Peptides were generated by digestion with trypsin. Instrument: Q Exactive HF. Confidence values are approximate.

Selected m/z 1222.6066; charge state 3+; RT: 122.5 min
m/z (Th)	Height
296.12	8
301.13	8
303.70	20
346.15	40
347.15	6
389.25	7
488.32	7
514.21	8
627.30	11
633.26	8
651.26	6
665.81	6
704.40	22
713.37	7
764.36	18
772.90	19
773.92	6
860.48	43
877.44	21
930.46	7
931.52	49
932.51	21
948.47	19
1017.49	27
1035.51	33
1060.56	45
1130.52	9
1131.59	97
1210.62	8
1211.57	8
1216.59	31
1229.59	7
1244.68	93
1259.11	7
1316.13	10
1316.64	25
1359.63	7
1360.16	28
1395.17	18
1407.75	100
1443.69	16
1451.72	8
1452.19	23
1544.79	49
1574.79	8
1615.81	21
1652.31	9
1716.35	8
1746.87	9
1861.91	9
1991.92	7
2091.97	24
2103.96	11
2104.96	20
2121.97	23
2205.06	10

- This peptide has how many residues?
  The peptide is 34 residues long.

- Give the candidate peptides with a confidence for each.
  HPETGEIIASPDTLITEDMAHYIAEAGVSEVTIR
Estimated confidence: 99%
Next best: -

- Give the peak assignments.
  y3 at 389.25; y4 at 488.32; y6 at 704.40; y8 at 860.48; y9 at 931.52; y10 at 1060.56; y11 at 1131.59; y12 at 1244.68; y13 at 1407.75; y14 at 1544.79; y14++ at 772.90; y15 at 1615.81; y16 at 1746.87; y17 at 1861.91; y19 at 2091.97; y20 at 2205.06; y24++ at 1316.13; y25++ at 1359.63; y26++ at 1395.17; y27++ at 1451.72; y32++ at 1716.35; b6 at 651.26; b7 at 764.36; b8 at 877.44; b9 at 948.47; b10 at 1035.51; b15 at 1574.79; b20 at 2121.97; b22++ at 1211.57; b3-H2O at 346.15; b6-H2O at 633.26; b9-H2O at 930.46; b10-H2O at 1017.49; b12-H2O at 1229.59; b13-H2O++ at 665.81; b14-H2O at 1443.69; b20-H2O at 2103.96; b23-H2O++ at 1259.11; prec-H2O+++ at 1216.59; internal HY at 301.13; internal PETGE at 514.21; y24++ isotope at 1316.64; b20-H2O isotope at 2104.96

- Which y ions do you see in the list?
  y3, y4, y6, y8, y9, y10, y11, y12, y13, y14, y15, y16, y17, y19, y20, y24, y25, y26, y27 and y32.